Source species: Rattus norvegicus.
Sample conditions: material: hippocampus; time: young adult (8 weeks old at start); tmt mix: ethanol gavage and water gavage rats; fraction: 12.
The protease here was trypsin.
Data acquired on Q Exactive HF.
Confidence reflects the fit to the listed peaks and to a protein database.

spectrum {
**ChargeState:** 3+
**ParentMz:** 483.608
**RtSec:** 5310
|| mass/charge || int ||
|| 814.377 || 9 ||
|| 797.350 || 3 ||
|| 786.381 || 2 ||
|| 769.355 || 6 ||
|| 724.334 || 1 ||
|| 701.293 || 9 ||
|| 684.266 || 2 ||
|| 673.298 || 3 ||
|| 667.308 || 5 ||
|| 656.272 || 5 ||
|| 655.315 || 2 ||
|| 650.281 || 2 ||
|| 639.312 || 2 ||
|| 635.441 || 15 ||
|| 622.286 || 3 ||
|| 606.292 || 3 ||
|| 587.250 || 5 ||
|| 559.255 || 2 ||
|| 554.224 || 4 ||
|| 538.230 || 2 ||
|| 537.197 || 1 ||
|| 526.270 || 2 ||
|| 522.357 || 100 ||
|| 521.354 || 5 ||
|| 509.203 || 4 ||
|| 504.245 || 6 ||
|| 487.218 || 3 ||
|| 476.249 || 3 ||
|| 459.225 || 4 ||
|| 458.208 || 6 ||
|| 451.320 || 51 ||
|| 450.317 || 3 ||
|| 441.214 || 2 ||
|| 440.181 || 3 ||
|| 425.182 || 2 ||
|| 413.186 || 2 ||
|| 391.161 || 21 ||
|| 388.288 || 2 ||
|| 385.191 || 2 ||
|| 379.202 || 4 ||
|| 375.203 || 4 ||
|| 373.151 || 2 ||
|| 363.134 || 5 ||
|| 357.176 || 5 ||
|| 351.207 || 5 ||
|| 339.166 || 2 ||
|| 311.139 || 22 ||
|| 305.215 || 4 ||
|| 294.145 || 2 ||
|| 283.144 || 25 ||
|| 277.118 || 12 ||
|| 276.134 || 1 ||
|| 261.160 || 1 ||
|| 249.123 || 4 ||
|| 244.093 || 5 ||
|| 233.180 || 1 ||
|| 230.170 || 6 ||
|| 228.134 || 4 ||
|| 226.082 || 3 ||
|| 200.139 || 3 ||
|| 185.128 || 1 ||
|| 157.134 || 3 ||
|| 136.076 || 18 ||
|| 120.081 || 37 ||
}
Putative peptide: FYFENLLAK[TMTpro]
How sure: near certain, 99%
Modifications: a TMTpro tag on K9
Monoisotopic mass: 1447.8036 Da
Bonds covered: 7 of 8
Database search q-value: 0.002
Organism: Rattus norvegicus
Measured neutral mass: 1447.802 Da
Stretches of unproven order: F1-Y2
Assignments: 120.081 is imm. F, 136.076 is imm. Y, 157.134 is int(LA-CO), 185.128 is int(LA), 200.139 is int(NL-CO), 226.082 is int(EN-H2O), 228.134 is int(NL), 244.093 is int(EN), 249.123 is int(FE-CO), 277.118 is int(FE), 283.144 is a2, 305.215 is cleaved tag, 311.139 is b2, 339.166 is int(ENL-H2O), 357.176 is int(ENL), 373.151 is int(FEN-H2O), 391.161 is int(FEN), 440.181 is int(YFE), 451.320 is y1, 458.208 is b3, 504.245 is int(FENL), 522.357 is y2, 554.224 is int(YFEN), 559.255 is a4, 587.250 is b4, 635.441 is y3, 673.298 is a5, 684.266 is b5-NH3, 701.293 is b5, 786.381 is a6, 797.350 is b6-NH3, 814.377 is b6